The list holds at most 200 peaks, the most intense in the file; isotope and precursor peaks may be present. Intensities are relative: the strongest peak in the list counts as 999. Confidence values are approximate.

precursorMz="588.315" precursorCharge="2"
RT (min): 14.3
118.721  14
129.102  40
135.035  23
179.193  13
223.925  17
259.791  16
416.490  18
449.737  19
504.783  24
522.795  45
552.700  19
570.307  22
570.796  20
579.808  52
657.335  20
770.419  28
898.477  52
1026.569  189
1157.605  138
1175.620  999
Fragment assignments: b5 = 657.335, b6 +L = 770.419, b7 +Q = 898.477, b7++ = 449.737, b8 +K = 1026.569, b8-H2O++ = 504.783, precursor-NH3++ = 579.808, precursor = 1175.620
Proposed peptide: EENRKLQKM
Estimated probability: 0.95
Explained intensity: 78%
Backbone bonds with an ion: 4 of 8
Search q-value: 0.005
Precursor neutral mass: 1174.615 Da

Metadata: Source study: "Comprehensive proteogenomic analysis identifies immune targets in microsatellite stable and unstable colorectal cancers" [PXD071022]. Origin (species): Homo sapiens. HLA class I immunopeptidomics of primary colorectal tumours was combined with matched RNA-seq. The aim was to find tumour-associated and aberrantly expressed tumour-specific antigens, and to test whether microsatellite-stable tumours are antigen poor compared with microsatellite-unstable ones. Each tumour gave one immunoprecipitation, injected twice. Recorded for this sample: material: primary tumor tissue (large intestine); clinical group: colorectal adenocarcinoma; extract: HLA class I peptides (W6/32 immunoprecipitation). The samples were not digested with a protease. These spectra were measured on Orbitrap Ascend.